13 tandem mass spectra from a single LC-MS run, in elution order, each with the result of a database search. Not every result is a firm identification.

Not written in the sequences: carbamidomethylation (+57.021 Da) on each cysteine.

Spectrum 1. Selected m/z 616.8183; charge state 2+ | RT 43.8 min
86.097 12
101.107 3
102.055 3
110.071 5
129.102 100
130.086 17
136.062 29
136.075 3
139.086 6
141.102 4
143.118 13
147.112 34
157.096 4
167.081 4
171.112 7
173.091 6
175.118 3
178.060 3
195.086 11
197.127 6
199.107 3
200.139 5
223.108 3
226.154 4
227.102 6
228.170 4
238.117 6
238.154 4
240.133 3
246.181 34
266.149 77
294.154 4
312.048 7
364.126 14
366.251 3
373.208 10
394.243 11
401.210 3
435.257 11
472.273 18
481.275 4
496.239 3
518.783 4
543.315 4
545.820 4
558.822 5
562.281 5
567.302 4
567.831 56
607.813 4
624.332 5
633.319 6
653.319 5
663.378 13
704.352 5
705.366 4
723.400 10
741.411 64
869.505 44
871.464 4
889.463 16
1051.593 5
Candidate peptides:
* S[Phospho]PVKPTAPEVK - 0.99
Chemical formula: C52H90N13O19P; Calculated monoisotopic mass: 1231.6214 Da; Precursor mass error: +0.6 ppm; Share of listed intensity explained: 72%; Bond coverage: 6 of 10; Residues the ladder does not order: S1-V3, P5-T6, P8-E9
Interpreted peaks: 147.11 -> y(1)+ | 246.18 -> y(2)+ | 472.27 -> y(4)+ | 543.32 -> y(5)+ | 741.41 -> y(7)+ | 869.51 -> y(8)+ | 435.26 -> y(8)++ | 364.13 -> b(3)+ | 129.10 -> y(1)-H2O+ | 130.09 -> y(1)-NH3+ | 228.17 -> y(2)-H2O+ | 723.40 -> y(7)-H2O+ | 167.08 -> b(2)-H3PO4+ | 266.15 -> b(3)-H3PO4+ | 394.24 -> b(4)-H3PO4+ | 663.38 -> b(7)-H3PO4+ | 567.83 -> precursor-H3PO4++ | 607.81 -> precursor-H2O++ | 171.11 -> PT-CO internal | 173.09 -> TA internal | 197.13 -> PV internal | 199.11 -> PT internal | 226.15 -> KP internal | 227.10 -> PE internal | 496.24 -> PTAPE internal | 101.11 -> immonium K | 102.06 -> immonium E

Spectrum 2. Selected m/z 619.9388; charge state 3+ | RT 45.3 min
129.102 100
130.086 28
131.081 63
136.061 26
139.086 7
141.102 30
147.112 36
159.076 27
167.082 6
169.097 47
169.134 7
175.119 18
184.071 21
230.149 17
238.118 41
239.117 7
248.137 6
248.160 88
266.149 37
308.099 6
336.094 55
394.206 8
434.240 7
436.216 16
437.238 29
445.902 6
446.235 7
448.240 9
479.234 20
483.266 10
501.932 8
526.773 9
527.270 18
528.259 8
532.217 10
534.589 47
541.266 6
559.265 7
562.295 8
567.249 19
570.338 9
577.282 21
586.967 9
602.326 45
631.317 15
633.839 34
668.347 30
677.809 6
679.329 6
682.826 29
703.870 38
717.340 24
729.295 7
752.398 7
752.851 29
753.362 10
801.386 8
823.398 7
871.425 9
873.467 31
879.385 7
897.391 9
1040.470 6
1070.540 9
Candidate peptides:
* SAPAS[Phospho]PVQS[Phospho]PAKEAETK - 0.99
Chemical formula: C72H122N20O33P2; Calculated monoisotopic mass: 1856.7958 Da; Precursor mass error: -0.7 ppm; Share of listed intensity explained: 59%; Bond coverage: 8 of 16; Residues the ladder does not order: S1-A2, P3-S5, P6-Q8, P10-K12, A14-E15
Interpreted peaks: 147.11 -> y(1)+ | 248.16 -> y(2)+ | 448.24 -> y(4)+ | 577.28 -> y(5)+ | 873.47 -> y(8)+ | 437.24 -> y(8)++ | 1040.47 -> y(9)+ | 682.83 -> y(12)++ | 567.25 -> y(15)+++ | 159.08 -> b(2)+ | 129.10 -> y(1)-H2O+ | 130.09 -> y(1)-NH3+ | 230.15 -> y(2)-H2O+ | 1070.54 -> y(10)-H3PO4+ | 633.84 -> y(12)-H3PO4++ | 717.34 -> y(13)-H3PO4++ | 752.85 -> y(14)-H3PO4++ | 801.39 -> y(15)-H3PO4++ | 238.12 -> b(3)-H2O+ | 131.08 -> a(2)+ | 141.10 -> AP-CO internal | 169.10 -> AP internal | 336.09 -> PAS[Phospho] internal | 532.22 -> PAS[Phospho]PV internal

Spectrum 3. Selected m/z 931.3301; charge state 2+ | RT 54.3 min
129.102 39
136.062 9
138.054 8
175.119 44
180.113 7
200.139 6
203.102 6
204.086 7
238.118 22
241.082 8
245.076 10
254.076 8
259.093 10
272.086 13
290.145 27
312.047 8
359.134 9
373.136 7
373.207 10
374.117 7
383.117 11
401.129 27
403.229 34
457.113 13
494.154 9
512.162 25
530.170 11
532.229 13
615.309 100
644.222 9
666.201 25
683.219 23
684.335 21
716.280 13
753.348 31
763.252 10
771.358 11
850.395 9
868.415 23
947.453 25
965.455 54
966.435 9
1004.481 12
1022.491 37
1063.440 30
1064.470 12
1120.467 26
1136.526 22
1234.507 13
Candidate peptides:
* SS[Phospho]DEENGPPSS[Phospho]PDLDR - 0.65
* S[Phospho]SDEENGPPSS[Phospho]PDLDR - 0.30
The doubt is over which residue is modified.
Interpreted peaks (best match): 175.12 -> y(1)+ | 290.15 -> y(2)+ | 403.23 -> y(3)+ | 615.31 -> y(5)+ | 1063.44 -> y(9)+ | 532.23 -> y(9)++ | 1120.47 -> y(10)+ | 1234.51 -> y(11)+ | 684.34 -> y(6)-H3PO4+ | 771.36 -> y(7)-H3PO4+ | 868.42 -> y(8)-H3PO4+ | 1022.49 -> y(10)-H3PO4+ | 1136.53 -> y(11)-H3PO4+ | 272.09 -> b(3)-H3PO4+ | 401.13 -> b(4)-H3PO4+ | 530.17 -> b(5)-H3PO4+ | 241.08 -> EE-H2O internal | 245.08 -> DE internal | 259.09 -> EE internal | 373.14 -> EEN internal | 374.12 -> DEE internal

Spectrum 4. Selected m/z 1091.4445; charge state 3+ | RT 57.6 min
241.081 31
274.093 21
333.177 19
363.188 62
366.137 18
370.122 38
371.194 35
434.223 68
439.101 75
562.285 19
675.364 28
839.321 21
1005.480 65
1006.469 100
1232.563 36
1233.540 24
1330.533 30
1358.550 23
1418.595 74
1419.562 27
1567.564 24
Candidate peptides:
* GSSQPASHKGS[Phospho]PEPSEINS[Phospho]DDNTDLQASEK - 0.50
* GSS[Phospho]QPASHKGSPEPSEINS[Phospho]DDNTDLQASEK - 0.15
* GSSQPAS[Phospho]HKGSPEPSEINS[Phospho]DDNTDLQASEK - 0.10
* GS[Phospho]SQPASHKGSPEPSEINS[Phospho]DDNTDLQASEK - 0.10
The doubt is over which residue is modified.
Interpreted peaks (best match): 363.19 -> y(3)+ | 434.22 -> y(4)+ | 562.29 -> y(5)+ | 675.36 -> y(6)+ | 1005.48 -> y(9)+ | 1330.53 -> b(13)+ | 1418.60 -> y(13)-H3PO4+ | 1006.47 -> b(11)-H3PO4+ | 1232.56 -> b(13)-H3PO4+

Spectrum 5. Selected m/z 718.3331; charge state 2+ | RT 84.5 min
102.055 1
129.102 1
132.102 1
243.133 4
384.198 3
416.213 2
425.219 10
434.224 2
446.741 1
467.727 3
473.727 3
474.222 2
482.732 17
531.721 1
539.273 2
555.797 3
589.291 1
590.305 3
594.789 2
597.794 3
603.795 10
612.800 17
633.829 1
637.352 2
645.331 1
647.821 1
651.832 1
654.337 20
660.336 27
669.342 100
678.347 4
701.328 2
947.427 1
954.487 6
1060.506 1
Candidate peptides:
* ASS[Phospho]RPRPDDLEI - 0.85
* AS[Phospho]SRPRPDDLEI - 0.15
The doubt is over which residue is modified.
Chemical formula: C56H95N18O24P; Calculated monoisotopic mass: 1434.6504 Da; Precursor mass error: +0.9 ppm; Share of listed intensity explained: 64%; Bond coverage: 5 of 11; Residues the ladder does not order: A1-S3, P5-R6, P7-D9, L10-E11
Interpreted peaks (best match): 132.10 -> y(1)+ | 701.33 -> y(6)+ | 954.49 -> y(8)+ | 555.80 -> y(9)++ | 531.72 -> b(9)++ | 243.13 -> y(2)-H2O+ | 590.31 -> y(10)-H3PO4++ | 633.83 -> y(11)-H3PO4++ | 384.20 -> b(4)-H3PO4+ | 637.35 -> b(6)-H3PO4+ | 425.22 -> b(8)-H3PO4++ | 482.73 -> b(9)-H3PO4++ | 539.27 -> b(10)-H3PO4++ | 603.80 -> b(11)-H3PO4++ | 669.34 -> precursor-H3PO4++ | 102.06 -> immonium E

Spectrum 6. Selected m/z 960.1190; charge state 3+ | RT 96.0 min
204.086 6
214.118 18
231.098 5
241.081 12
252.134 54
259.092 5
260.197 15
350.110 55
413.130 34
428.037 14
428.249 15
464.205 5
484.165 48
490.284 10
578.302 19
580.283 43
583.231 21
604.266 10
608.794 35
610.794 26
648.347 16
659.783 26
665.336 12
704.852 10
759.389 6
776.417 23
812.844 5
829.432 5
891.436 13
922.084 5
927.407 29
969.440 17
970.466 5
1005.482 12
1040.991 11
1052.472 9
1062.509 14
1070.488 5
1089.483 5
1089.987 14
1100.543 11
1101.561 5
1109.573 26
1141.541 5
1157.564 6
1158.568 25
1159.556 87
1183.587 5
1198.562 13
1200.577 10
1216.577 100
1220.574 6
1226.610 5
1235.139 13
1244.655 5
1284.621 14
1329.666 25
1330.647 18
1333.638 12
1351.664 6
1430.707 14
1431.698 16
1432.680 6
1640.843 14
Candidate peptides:
* NVPAT[Phospho]PPRTGS[Phospho]PLTIGPGNDQSATEIK - 0.95
Chemical formula: C116H194N34O47P2; Calculated monoisotopic mass: 2877.3311 Da; Precursor mass error: +1.4 ppm; Share of listed intensity explained: 53%; Bond coverage: 14 of 26; Residues the ladder does not order: N1-V2, P3-T5, P6-S11, P12-L13, S22-A23, T24-E25, I26-K27
Interpreted peaks: 260.20 -> y(2)+ | 490.28 -> y(4)+ | 648.35 -> y(6)+ | 776.42 -> y(7)+ | 891.44 -> y(8)+ | 1005.48 -> y(9)+ | 1062.51 -> y(10)+ | 1159.56 -> y(11)+ | 580.28 -> y(11)++ | 1216.58 -> y(12)+ | 608.79 -> y(12)++ | 1329.67 -> y(13)+ | 665.34 -> y(13)++ | 1430.71 -> y(14)+ | 1640.84 -> y(16)+ | 1158.57 -> y(22)++ | 214.12 -> b(2)+ | 759.39 -> y(7)-NH3+ | 1141.54 -> y(11)-H2O+ | 1198.56 -> y(12)-H2O+ | 1109.57 -> y(22)-H3PO4++ | 231.10 -> TE internal | 350.11 -> PAT[Phospho] internal | 1431.70 -> y(14)+ isotope

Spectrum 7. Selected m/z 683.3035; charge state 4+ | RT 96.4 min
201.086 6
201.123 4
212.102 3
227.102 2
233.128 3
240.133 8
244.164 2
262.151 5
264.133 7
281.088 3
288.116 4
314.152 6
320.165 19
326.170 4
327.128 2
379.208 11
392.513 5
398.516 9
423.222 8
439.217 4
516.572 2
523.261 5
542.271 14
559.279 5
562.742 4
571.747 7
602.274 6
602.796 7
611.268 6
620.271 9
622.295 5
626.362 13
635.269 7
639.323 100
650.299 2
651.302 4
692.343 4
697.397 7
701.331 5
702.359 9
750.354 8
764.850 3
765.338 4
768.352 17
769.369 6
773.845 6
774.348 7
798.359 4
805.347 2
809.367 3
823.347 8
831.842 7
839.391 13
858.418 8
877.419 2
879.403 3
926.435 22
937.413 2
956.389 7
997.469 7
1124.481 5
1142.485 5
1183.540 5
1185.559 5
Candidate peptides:
* EKTAACHTSSS[Phospho]PPIDAASAEPYGFR - 0.50
* EKTAACHTSS[Phospho]SPPIDAASAEPYGFR - 0.15
* EKTAACHTS[Phospho]SSPPIDAASAEPYGFR - 0.15
* EKTAACHT[Phospho]SSSPPIDAASAEPYGFR - 0.05
The doubt is over which residue is modified.
Interpreted peaks (best match): 379.21 -> y(3)+ | 542.27 -> y(4)+ | 639.32 -> y(5)+ | 320.17 -> y(5)++ | 926.44 -> y(8)+ | 997.47 -> y(9)+ | 1183.54 -> y(11)+ | 798.36 -> b(7)+ | 831.84 -> b(15)++ | 622.30 -> y(5)-NH3+ | 750.35 -> y(6)-H2O+ | 240.13 -> b(2)-H2O+ | 1142.49 -> b(11)-H3PO4+ | 571.75 -> b(11)-H3PO4++ | 620.27 -> b(12)-H3PO4++ | 201.09 -> AE internal | 227.10 -> EP internal | 288.12 -> SAE internal | 326.17 -> PID internal | 423.22 -> PPID internal

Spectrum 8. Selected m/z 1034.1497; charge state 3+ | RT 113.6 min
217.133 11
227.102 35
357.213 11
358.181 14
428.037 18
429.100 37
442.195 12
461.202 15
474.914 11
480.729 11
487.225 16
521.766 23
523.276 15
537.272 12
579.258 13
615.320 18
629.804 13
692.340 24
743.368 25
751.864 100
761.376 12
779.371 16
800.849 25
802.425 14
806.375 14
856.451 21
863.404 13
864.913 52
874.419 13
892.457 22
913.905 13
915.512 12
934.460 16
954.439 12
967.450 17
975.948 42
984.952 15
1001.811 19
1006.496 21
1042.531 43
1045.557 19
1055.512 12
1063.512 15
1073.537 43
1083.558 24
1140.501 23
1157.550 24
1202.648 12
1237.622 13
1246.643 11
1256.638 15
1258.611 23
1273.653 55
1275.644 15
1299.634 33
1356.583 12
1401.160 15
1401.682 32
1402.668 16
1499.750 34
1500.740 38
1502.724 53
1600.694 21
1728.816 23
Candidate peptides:
* LCEEEAVIADKNNIENLM[Oxidation]S[Phospho]TLKQWR - 0.20
* LCEEEAVIADKNNIENLM[Oxidation]ST[Phospho]LKQWR - 0.10
The doubt is over which residue is modified.
Interpreted peaks (best match): 1258.61 -> b(11)+ | 629.80 -> b(11)++ | 1728.82 -> b(15)+ | 864.91 -> b(15)++ | 357.21 -> y(5)-NH3++

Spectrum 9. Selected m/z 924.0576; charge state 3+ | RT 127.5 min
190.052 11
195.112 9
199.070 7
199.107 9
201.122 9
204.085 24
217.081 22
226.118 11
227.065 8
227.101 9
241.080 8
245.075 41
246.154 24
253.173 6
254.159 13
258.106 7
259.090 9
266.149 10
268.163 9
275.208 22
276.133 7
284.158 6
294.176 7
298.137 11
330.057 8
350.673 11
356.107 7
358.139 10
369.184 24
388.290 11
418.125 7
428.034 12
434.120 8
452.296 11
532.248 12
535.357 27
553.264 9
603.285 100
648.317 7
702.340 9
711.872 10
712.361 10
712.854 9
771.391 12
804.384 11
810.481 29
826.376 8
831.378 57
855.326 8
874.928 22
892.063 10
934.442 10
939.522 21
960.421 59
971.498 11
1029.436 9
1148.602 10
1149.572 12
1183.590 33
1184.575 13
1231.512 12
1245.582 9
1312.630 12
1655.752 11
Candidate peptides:
* RPDYAPMESS[Phospho]DEEDEEFQFIKK - 0.50
* RPDYAPMES[Phospho]SDEEDEEFQFIKK - 0.50
The doubt is over which residue is modified.
Interpreted peaks (best match): 275.21 -> y(2)+ | 388.29 -> y(3)+ | 535.36 -> y(4)+ | 810.48 -> y(6)+ | 939.52 -> y(7)+ | 1183.59 -> y(9)+ | 1312.63 -> y(10)+ | 254.16 -> b(2)+ | 369.18 -> b(3)+ | 532.25 -> b(4)+ | 603.29 -> b(5)+ | 350.67 -> b(6)++ | 831.38 -> b(7)+ | 960.42 -> b(8)+ | 1029.44 -> b(9)-H2O+ | 199.07 -> ES-H2O internal | 217.08 -> ES internal | 227.07 -> DE-H2O internal | 241.08 -> EE-H2O internal | 245.08 -> DE internal | 259.09 -> EE internal | 276.13 -> FQ internal | 358.14 -> PME internal

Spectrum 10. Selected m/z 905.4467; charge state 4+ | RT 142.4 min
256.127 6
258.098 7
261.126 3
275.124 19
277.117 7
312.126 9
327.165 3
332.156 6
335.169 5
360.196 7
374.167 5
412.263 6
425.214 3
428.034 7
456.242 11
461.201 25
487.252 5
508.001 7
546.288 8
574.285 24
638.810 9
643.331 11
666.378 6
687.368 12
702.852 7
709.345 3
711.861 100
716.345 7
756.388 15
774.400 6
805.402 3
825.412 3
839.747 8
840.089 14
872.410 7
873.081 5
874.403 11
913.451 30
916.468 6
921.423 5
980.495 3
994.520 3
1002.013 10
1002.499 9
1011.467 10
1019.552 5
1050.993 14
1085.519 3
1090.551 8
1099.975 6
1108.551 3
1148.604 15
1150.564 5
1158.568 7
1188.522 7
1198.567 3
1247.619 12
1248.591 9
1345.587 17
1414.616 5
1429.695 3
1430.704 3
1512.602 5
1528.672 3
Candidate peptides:
* SPFEIISPPASPPEMVGQRVPSAPGQES[Phospho]PIPDPK - 0.65
* SPFEIISPPAS[Phospho]PPEMVGQRVPSAPGQESPIPDPK - 0.15
The doubt is over which residue is modified.
Interpreted peaks (best match): 456.24 -> y(4)+ | 666.38 -> y(6)+ | 1085.52 -> y(20)++ | 1198.57 -> y(22)++ | 332.16 -> b(3)+ | 461.20 -> b(4)+ | 574.29 -> b(5)+ | 687.37 -> b(6)+ | 774.40 -> b(7)+ | 756.39 -> b(7)-H2O+ | 1108.55 -> b(11)-H2O+ | 1002.01 -> b(19)-H2O++ | 1002.50 -> b(19)-NH3++ | 546.29 -> a(5)+ | 256.13 -> PAS internal | 374.17 -> PFE internal | 487.25 -> PFEI internal

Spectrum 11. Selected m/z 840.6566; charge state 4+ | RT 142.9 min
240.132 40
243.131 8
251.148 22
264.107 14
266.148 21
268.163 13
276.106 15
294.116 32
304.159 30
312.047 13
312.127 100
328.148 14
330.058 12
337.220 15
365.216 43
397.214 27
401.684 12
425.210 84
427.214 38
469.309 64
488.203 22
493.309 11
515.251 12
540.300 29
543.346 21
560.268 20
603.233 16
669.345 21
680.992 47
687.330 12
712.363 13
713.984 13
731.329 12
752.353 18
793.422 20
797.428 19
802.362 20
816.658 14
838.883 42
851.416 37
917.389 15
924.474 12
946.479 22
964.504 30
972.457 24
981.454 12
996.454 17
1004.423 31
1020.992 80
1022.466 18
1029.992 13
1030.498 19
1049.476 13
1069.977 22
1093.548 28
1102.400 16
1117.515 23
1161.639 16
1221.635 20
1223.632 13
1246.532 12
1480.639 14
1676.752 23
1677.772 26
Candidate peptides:
* SSHLPTEVIEKPPAVPVSFEISDAKDDS[Phospho]ER - 0.99
Chemical formula: C143H228N37O54P; Calculated monoisotopic mass: 3358.5970 Da; Precursor mass error: +0.1 ppm; Share of listed intensity explained: 65%; Bond coverage: 10 of 29; Residues the ladder does not order: S1-H3, P5-E7, P12-V15, P16-I21, S22-S28, E29-R30
Interpreted peaks: 304.16 -> y(2)+ | 1102.40 -> y(9)+ | 1069.98 -> y(19)++ | 312.13 -> b(3)+ | 425.21 -> b(4)+ | 752.35 -> b(7)+ | 851.42 -> b(8)+ | 964.50 -> b(9)+ | 1093.55 -> b(10)+ | 1221.64 -> b(11)+ | 793.42 -> b(15)++ | 488.20 -> y(4)-H3PO4+ | 603.23 -> y(5)-H3PO4+ | 731.33 -> y(6)-H3PO4+ | 802.36 -> y(7)-H3PO4+ | 401.68 -> y(7)-H3PO4++ | 917.39 -> y(8)-H3PO4+ | 1004.42 -> y(9)-H3PO4+ | 1117.52 -> y(10)-H3PO4+ | 1246.53 -> y(11)-H3PO4+ | 1480.64 -> y(13)-H3PO4+ | 1676.75 -> y(15)-H3PO4+ | 838.88 -> y(15)-H3PO4++ | 972.46 -> y(18)-H3PO4++ | 1020.99 -> y(19)-H3PO4++ | 294.12 -> b(3)-H2O+ | 397.21 -> a(4)+ | 243.13 -> IE internal | 251.15 -> HL internal | 266.15 -> PPA internal | 268.16 -> PAV internal | 328.15 -> PTE internal | 365.22 -> PPAV internal | 427.21 -> PTEV internal | 540.30 -> PTEVI internal | 560.27 -> PVSFE internal

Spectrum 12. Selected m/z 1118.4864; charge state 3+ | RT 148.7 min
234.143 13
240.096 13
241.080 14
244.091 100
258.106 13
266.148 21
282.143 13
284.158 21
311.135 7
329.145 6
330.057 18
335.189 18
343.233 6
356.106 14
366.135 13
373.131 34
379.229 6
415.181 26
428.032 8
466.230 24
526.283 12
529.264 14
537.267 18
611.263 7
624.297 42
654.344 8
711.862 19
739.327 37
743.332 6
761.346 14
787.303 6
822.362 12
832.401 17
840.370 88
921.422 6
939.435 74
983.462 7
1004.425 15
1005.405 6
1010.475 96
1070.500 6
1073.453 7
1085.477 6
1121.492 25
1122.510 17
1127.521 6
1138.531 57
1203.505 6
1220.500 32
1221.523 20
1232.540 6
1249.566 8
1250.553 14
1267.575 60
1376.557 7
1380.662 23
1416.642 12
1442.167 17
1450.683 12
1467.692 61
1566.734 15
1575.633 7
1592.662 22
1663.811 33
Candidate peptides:
* DQEPTTDMSKQDS[Phospho]FPVSLEQAVTDSAMTSK - 0.80
* DQEPTTDMS[Phospho]KQDSFPVSLEQAVTDSAMTSK - 0.15
The doubt is over which residue is modified.
Interpreted peaks (best match): 234.14 -> y(2)+ | 335.19 -> y(3)+ | 466.23 -> y(4)+ | 537.27 -> y(5)+ | 624.30 -> y(6)+ | 739.33 -> y(7)+ | 840.37 -> y(8)+ | 939.44 -> y(9)+ | 1010.48 -> y(10)+ | 1138.53 -> y(11)+ | 1267.58 -> y(12)+ | 1380.66 -> y(13)+ | 1467.69 -> y(14)+ | 1663.81 -> y(16)+ | 832.40 -> y(16)++ | 244.09 -> b(2)+ | 373.13 -> b(3)+ | 787.30 -> b(7)+ | 1376.56 -> b(12)+ | 822.36 -> y(8)-H2O+ | 921.42 -> y(9)-H2O+ | 1249.57 -> y(12)-H2O+ | 1250.55 -> y(12)-NH3+ | 1442.17 -> y(27)-H3PO4++ | 356.11 -> b(3)-NH3+ | 240.10 -> QE-H2O internal | 258.11 -> QE internal | 266.15 -> PVS-H2O internal | 284.16 -> PVS internal | 311.14 -> EQA-H2O internal | 329.15 -> EQA internal | 415.18 -> PTTD internal | 526.28 -> PVSLE internal | 654.34 -> PVSLEQ internal

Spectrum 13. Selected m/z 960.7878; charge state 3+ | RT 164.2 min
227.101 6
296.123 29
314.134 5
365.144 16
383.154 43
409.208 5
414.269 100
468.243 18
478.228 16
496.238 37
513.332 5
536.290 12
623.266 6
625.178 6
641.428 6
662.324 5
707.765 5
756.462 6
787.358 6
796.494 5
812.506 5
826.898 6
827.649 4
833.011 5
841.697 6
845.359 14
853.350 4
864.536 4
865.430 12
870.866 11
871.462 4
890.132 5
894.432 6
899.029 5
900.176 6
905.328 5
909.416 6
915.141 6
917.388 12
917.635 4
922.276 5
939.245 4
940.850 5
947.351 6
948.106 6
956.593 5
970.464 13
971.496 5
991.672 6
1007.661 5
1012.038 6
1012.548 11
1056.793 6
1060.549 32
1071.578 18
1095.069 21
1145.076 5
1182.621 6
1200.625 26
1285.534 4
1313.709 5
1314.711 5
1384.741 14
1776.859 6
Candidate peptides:
* S[Phospho]PESLPS[Phospho]PALEDIAIEWEDKVPGLK - 0.55
* SPES[Phospho]LPS[Phospho]PALEDIAIEWEDKVPGLK - 0.40
The doubt is over which residue is modified.
Interpreted peaks (best match): 414.27 -> y(4)+ | 513.33 -> y(5)+ | 641.43 -> y(6)+ | 756.46 -> y(7)+ | 1071.58 -> y(9)+ | 536.29 -> y(9)++ | 1200.63 -> y(10)+ | 1313.71 -> y(11)+ | 1384.74 -> y(12)+ | 871.46 -> y(15)++ | 1012.04 -> y(18)++ | 1182.62 -> y(10)-H2O+ | 1095.07 -> y(20)-H3PO4++ | 296.12 -> b(3)-H3PO4+ | 383.15 -> b(4)-H3PO4+ | 496.24 -> b(5)-H3PO4+ | 1285.53 -> b(12)-H3PO4+ | 227.10 -> PE internal | 314.13 -> PES internal | 1012.55 -> y(18)++ isotope | 1314.71 -> y(11)+ isotope

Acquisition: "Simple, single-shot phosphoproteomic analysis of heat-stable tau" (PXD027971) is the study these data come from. Species listed for the study: Macaca mulatta and Rattus norvegicus. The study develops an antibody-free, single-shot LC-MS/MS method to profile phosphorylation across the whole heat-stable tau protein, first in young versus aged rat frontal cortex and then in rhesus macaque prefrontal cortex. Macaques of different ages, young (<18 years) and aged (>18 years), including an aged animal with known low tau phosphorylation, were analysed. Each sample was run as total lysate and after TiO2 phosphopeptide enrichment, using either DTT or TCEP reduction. The digest was prepared with trypsin. The mass spectrometer used for acquisition was Q Exactive.